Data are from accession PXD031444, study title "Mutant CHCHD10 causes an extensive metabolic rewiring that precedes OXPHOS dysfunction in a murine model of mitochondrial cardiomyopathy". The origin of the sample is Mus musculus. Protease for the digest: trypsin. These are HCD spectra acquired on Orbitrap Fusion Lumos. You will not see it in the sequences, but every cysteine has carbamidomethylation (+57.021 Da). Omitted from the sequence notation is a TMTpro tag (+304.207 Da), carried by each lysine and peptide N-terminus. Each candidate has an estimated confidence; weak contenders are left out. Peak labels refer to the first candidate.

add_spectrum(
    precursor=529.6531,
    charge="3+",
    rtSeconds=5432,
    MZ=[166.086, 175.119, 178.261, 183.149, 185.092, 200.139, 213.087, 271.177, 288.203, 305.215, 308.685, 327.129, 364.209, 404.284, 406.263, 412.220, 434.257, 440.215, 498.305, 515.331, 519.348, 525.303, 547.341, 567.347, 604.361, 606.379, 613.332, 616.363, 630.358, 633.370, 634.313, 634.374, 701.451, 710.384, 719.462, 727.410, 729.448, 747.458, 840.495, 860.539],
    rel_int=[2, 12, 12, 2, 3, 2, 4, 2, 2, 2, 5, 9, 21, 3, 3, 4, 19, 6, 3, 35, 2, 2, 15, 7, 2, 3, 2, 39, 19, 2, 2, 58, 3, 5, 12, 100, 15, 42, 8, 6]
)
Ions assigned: y(1)+ 175.119 | y(2)+ 288.203 | y(4)+ 515.331 | y(5)+ 630.358 | y(6)+ 727.410 | y(6)++ 364.209 | y(7)+ 840.495 | b(1)+ 434.257 | b(2)+ 547.341 | b(3)+ 634.374 | b(4)+ 747.458 | b(5)+ 860.539 | y(2)-NH3+ 271.177 | y(4)-NH3+ 498.305 | y(5)-NH3+ 613.332 | y(6)-NH3+ 710.384 | b(3)-H2O+ 616.363 | b(4)-H2O+ 729.448 | a(1)+ 406.263 | a(2)+ 519.348 | a(3)+ 606.379 | a(4)+ 719.462 | internal PD-CO 185.092 | internal PD 213.087 | internal PDN 327.129 | internal LPDN 440.215 | intact tag 305.215
Peptide matches:
1) EISLLPDNLLR | 99%
Mods: only the fixed ones | Mass error: +0.7 ppm | Bonds covered: 9 of 10 | From protein: [Pyruvate dehydrogenase (acetyl-transferring)] kinase isozyme 1, mitochondrial (Pdk1, Q8BFP9) | Residues: 93-103 | Organism: Mus musculus | Precursor neutral mass: 1585.937 Da | Order taken from the database: N8-L9